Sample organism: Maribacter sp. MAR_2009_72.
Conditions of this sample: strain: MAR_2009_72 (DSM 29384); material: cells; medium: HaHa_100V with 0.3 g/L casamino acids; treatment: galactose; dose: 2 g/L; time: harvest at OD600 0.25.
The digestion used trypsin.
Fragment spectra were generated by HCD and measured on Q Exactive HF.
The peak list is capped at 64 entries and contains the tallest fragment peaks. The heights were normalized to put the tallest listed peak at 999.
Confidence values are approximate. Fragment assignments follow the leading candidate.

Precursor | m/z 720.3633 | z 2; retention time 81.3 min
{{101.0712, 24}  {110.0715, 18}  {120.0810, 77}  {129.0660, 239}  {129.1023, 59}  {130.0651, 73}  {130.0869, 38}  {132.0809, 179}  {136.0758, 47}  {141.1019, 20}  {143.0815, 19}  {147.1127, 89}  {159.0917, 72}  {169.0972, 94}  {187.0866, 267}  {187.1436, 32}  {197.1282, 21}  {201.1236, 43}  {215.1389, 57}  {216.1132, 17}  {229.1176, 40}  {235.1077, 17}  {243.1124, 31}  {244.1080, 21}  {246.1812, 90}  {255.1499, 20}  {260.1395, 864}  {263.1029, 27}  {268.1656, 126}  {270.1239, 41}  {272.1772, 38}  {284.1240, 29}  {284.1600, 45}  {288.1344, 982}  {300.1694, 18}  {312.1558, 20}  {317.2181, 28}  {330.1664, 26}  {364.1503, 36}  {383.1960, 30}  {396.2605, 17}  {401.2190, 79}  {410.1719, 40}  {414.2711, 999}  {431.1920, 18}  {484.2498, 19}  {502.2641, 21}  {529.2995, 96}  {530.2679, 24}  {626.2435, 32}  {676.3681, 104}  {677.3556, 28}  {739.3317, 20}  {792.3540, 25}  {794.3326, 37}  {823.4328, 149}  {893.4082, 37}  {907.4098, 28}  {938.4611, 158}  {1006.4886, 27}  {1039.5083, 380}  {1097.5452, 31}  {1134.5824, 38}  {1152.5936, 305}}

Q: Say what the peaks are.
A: 147.1127 [y1 +K], 246.1812 [y2 +V], 317.2181 [y3 +A], 414.2711 [y4 +P], 529.2995 [y5 +D], 676.3681 [y6 +F], 823.4328 [y7 +F], 938.4611 [y8 +D], 1039.5083 [y9 +T], 1152.5936 [y10 +L], 288.1344 [b2 +TW], 401.2190 [b3 +L], 502.2641 [b4 +T], 129.1023 [y1-H2O], 130.0869 [y1-NH3], 396.2605 [y4-H2O], 1134.5824 [y10-H2O], 270.1239 [b2-H2O], 260.1395 [a2], 141.1019 [int. PA-CO], 169.0972 [int. PA], 187.1436 [int. LT-CO], 197.1282 [int. LT-H2O], 215.1389 [int. LT], 235.1077 [int. DF-CO], 263.1029 [int. DF], 268.1656 [int. PAV], 272.1772 [int. WL-CO], 284.1240 [int. DPA], 300.1694 [int. WL], 312.1558 [int. LTD-H2O], 330.1664 [int. LTD], 364.1503 [int. TDF], 410.1719 [int. DFF], 431.1920 [int. FDPA], 120.0810 [imm. F], 159.0917 [imm. W]

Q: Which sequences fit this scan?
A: TWLTDFFDPAVK 0.99

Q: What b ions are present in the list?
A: b2, b3 and b4.

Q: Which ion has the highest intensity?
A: That's y4 at m/z 414.2711, in other words the last 4 residues (PAVK), charge 1+.

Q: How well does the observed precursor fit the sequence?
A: theoretical_mz=720.3639; error=-0.8 ppm.